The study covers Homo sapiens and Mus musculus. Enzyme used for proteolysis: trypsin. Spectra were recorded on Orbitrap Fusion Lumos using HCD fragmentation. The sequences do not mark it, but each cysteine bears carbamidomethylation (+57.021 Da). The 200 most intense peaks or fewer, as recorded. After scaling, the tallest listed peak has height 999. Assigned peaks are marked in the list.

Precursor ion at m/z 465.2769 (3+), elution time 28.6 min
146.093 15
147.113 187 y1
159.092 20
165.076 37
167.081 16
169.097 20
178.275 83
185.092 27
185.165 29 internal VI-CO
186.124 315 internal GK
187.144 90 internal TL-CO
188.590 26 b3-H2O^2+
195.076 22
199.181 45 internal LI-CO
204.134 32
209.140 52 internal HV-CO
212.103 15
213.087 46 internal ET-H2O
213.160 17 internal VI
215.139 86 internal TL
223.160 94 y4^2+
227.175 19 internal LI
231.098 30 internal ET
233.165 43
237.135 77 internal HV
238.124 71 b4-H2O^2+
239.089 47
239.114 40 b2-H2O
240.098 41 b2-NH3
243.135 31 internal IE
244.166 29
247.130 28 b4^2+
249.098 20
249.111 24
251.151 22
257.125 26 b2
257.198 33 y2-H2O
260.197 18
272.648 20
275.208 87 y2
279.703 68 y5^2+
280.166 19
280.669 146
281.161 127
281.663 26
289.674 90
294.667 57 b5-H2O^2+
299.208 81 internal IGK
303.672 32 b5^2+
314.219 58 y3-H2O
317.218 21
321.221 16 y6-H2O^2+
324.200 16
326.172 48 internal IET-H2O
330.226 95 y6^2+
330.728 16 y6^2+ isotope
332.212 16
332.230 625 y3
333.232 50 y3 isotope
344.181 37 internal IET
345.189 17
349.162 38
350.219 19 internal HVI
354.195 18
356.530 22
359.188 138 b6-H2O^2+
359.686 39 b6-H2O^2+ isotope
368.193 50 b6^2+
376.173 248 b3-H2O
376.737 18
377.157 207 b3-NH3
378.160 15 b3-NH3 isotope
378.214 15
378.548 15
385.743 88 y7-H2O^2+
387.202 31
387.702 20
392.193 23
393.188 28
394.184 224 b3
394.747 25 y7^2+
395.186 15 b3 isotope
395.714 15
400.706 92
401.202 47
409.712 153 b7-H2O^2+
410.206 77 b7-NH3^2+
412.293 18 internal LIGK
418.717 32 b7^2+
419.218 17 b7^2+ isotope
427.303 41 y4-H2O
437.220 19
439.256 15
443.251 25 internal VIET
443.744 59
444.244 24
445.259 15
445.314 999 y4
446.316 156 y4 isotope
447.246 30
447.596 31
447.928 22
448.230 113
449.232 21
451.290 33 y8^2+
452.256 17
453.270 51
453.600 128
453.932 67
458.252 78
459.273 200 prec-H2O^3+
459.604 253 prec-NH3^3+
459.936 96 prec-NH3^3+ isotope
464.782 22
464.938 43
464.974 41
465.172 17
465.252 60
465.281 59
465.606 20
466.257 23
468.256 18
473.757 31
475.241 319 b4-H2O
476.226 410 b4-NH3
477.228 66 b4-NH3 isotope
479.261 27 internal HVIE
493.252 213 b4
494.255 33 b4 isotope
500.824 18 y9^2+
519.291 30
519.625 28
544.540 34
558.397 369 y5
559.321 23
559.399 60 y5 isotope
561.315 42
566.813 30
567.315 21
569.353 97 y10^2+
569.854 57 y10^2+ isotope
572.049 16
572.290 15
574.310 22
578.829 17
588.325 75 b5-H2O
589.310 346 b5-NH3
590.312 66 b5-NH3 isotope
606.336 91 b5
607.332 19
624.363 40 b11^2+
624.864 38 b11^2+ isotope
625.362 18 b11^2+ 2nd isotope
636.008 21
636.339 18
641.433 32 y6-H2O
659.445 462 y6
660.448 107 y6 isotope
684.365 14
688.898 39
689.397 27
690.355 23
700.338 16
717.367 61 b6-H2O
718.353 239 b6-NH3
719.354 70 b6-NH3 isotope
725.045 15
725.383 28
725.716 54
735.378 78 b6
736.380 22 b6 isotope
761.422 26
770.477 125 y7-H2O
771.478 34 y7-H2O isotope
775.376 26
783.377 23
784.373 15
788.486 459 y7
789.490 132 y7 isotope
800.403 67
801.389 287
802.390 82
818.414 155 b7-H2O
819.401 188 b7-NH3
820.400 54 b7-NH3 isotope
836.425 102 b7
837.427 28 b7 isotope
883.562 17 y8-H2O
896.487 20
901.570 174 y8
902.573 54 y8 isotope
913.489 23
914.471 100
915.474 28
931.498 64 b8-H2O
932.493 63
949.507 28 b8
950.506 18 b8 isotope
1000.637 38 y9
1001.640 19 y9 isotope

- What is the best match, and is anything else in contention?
  QQHVIETLIGKK (99%)

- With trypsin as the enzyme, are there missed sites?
  Total missed: 1 (after K11).

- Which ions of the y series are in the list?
  y1, y2, y3, y4, y5, y6, y7, y8, y9 and y10.

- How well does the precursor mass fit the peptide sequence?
  Using the theoretical m/z of 465.2769, one obtains an error of 0.0 ppm.